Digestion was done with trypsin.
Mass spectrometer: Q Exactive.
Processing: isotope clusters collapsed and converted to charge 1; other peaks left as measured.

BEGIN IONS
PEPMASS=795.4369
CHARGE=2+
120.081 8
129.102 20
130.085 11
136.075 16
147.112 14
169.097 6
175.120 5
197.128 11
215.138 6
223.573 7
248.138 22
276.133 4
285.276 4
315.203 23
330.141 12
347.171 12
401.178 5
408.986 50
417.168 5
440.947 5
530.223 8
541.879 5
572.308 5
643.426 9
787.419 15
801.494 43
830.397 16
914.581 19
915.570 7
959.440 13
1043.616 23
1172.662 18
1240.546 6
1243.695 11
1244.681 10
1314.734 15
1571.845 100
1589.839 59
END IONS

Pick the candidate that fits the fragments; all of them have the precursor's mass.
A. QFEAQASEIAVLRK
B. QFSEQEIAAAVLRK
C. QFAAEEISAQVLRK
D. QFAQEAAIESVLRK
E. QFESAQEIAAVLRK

Answer: C

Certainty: 99%
Annotated peaks:
- y1, 147.112
- y5, 643.426
- y7, 801.494
- y8, 914.581
- y9, 1043.616
- y10, 1172.662
- y11, 1243.695
- y12, 1314.734
- b2, 276.133
- b3, 347.171
- y1-18, 129.102
- y1-17, 130.085
- b3-17, 330.141
- b4-17, 401.178
- b5-17, 530.223
- a2, 248.138
- immonium F, 120.081